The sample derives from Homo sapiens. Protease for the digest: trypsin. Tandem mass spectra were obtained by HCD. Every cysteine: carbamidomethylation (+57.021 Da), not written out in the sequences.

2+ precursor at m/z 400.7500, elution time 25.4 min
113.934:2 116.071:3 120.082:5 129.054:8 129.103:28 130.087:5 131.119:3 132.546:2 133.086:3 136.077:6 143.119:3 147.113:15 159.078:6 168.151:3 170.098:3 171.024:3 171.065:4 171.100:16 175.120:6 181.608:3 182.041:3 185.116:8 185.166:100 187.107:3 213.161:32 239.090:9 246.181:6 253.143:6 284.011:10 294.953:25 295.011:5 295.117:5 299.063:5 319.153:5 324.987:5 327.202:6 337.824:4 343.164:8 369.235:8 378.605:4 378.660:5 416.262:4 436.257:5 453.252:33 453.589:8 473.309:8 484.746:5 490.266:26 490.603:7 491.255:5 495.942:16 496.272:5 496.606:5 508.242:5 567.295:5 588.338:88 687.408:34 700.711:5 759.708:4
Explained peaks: 147.113 (y1+); 246.181 (y2+); 473.309 (y4+); 588.338 (y5+); 687.408 (y6+); 213.161 (b2+); 129.103 (y1-H2O+); 130.087 (y1-NH3+); 185.166 (a2+); 327.202 (int. LNV); 343.164 (int. N[+0.9840]LN)
Candidate: LVN[+0.9840]LNVK
Estimated probability: 0.90
Other candidates: LVNLN[+0.9840]VK (0.10)
Positional isomers that this scan does not fully resolve.
Modifications: deamidation on N3 | Theoretical neutral mass: 799.4804 Da | Intensity explained: 50% | Protein match: Polypyrimidine tract-binding protein 2 (PTBP2, Q9UKA9)